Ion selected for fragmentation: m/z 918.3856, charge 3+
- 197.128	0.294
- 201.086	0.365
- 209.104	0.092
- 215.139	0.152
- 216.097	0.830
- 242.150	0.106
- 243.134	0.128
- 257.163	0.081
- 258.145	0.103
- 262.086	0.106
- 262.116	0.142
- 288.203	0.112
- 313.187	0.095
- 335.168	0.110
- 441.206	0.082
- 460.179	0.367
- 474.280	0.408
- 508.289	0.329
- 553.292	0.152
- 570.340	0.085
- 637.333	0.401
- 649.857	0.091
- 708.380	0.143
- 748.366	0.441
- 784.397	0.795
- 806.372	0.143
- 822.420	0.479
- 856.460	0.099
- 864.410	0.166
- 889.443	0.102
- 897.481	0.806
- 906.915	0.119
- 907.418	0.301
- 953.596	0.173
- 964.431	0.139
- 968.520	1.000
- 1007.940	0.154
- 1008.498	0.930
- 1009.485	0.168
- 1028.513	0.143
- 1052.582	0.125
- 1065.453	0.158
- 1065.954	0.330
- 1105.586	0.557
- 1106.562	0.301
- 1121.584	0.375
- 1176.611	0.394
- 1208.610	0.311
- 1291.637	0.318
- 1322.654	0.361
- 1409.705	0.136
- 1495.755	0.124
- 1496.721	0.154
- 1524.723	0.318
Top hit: SGAFNM(+15.99)DSDSDDGFDAHAIFESFVR
Certainty: near certain, 99%
Close rivals: none in contention
Mods: oxidation on M6
Precursor mass error: +0.1 ppm
Matched intensity: 53%
Bond coverage: 14 of 24
Protein's organism: Saccharomyces cerevisiae
Residues the ladder does not order: S1-A3, F4-M6, S10-D12, G13-F14, S22-R25
Fragment ions: 209.104 = internal AH; 216.097 = b3; 257.163 = y2-NH3; 262.086 = internal NM(+15.99); 262.116 = internal FN; 460.179 = b5-NH3; 508.289 = y4; 553.292 = y9++; 637.333 = y5; 748.366 = y13++; 784.397 = y6; 897.481 = y7; 906.915 = y16++; 964.431 = y17++; 968.520 = y8; 1007.940 = y18++; 1065.453 = y19++; 1065.954 = y19++ M+1; 1105.586 = y9; 1176.611 = y10; 1291.637 = y11; 1495.755 = y13

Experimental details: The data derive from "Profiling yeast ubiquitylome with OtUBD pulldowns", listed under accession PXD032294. The analysed material came from Saccharomyces cerevisiae. The study tests an affinity resin built from a high-affinity ubiquitin-binding domain (OtUBD) for enriching ubiquitylated proteins from budding yeast lysates. One experiment compares OtUBD resin with a control resin under native and denaturing lysis. A second compares OtUBD-enriched ubiquitylomes of wild-type yeast with E3 ligase deletion strains (bre1Δ, pib1Δ) by label-free quantitation. Experimental condition: material: whole cell lysate, affinity pulldown eluate; medium: YPD; time: mid-exponential phase. Enzyme: trypsin. Source instrument: Q Exactive.